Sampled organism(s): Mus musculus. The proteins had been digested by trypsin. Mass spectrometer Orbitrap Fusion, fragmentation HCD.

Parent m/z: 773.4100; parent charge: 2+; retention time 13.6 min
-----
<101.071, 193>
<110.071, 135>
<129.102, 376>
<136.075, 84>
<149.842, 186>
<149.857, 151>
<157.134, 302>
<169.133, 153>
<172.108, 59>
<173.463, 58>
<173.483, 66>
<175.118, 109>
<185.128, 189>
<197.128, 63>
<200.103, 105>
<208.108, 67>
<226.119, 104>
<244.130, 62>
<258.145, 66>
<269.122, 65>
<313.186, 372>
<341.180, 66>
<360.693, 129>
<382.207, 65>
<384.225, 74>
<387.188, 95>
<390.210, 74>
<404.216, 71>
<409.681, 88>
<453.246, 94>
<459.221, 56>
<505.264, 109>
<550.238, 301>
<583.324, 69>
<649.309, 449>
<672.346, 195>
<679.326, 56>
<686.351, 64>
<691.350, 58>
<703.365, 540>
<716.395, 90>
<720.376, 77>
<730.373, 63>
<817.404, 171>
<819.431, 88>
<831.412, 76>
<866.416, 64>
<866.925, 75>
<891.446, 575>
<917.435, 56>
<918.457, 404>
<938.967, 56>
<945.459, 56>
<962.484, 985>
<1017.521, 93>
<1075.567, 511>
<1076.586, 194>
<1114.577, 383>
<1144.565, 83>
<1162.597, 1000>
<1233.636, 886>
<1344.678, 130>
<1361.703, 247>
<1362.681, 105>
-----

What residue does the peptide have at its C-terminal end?
R, that is, arginine.

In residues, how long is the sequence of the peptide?
Length: 13 residues.

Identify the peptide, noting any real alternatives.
{"AIQASLAK[GG]VC[Carbamidomethyl]TNR": "99%"}

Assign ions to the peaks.
ion	m/z
imm Q	101.071
a2	157.134
int. QA-CO	172.108
y1	175.118
b2	185.128
int. QA	200.103
b3	313.186
b4	384.225
y3	390.210
b5-H2O	453.246
y4	550.238
y5	649.309
y11-H2O(2+)	672.346
b12(2+)	686.351
y6	891.446
y7-NH3	945.459
y7	962.484
y8	1075.567
y9	1162.597
y10	1233.636
y11-NH3	1344.678
y11	1361.703

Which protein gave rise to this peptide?
ATP-binding cassette sub-family B member 6 (Abcb6, Q9DC29), residues 764 to 776.